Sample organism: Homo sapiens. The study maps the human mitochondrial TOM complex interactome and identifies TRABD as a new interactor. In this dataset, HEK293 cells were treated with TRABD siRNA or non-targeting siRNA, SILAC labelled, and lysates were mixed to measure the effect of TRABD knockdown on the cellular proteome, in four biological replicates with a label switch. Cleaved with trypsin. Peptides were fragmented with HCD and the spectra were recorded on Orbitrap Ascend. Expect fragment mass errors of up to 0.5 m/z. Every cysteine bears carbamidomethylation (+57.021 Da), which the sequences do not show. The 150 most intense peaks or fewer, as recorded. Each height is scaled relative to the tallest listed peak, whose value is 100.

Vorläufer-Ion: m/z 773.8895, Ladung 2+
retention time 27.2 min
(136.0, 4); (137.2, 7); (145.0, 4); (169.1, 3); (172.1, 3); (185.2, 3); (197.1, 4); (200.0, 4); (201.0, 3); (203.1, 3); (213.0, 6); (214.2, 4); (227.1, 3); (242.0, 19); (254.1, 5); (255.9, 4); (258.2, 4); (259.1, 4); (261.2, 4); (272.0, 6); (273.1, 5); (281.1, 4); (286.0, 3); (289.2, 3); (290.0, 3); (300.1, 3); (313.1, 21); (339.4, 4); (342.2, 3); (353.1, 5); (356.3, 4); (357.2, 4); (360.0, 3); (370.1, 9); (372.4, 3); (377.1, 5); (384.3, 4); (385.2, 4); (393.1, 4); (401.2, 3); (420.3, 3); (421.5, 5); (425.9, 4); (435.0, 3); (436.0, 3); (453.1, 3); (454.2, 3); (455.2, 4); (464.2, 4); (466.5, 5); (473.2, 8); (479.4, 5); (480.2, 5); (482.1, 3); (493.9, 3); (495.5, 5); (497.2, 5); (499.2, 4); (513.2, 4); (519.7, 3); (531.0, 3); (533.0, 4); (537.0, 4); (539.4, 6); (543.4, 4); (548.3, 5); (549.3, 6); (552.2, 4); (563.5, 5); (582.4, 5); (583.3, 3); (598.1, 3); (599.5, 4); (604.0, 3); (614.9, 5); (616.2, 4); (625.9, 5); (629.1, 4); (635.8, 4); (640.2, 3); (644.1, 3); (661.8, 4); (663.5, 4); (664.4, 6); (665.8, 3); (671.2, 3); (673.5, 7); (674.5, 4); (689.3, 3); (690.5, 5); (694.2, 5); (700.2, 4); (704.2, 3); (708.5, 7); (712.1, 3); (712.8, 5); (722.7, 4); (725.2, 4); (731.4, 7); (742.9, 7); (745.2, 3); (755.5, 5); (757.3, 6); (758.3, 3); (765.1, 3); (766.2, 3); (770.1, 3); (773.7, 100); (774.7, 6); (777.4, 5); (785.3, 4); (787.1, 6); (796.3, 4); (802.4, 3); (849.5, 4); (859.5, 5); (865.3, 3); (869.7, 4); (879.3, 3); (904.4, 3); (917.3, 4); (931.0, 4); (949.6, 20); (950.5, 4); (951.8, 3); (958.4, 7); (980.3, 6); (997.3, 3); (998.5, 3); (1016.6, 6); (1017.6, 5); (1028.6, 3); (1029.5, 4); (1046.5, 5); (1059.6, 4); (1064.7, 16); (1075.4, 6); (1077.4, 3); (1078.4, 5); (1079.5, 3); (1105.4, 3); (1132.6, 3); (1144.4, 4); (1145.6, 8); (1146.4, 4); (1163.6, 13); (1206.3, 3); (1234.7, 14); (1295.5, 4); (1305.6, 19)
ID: LQAAVDGPMDK[+8.0142]K[+8.0142]EE (0.99)
Mods: a heavy SILAC label on K11 and a heavy SILAC label on K12
Formula: C52[13C]12H107N13[15N]4O24S
Explained intensity: 19%
Taxon: Homo sapiens
Measured neutral mass: 1545.764 Da
Interpreted peaks:
b2+	242.0
b3+	313.1
a4+	356.3
b4+	384.3
a5+	455.2
y4+	549.3
y5+	664.4
precursor-H2O++	765.1
y8+	949.6
y8+ isotope	950.5
b10+	998.5
y9+	1064.7
y10+	1163.6
y11+	1234.7
y12+	1305.6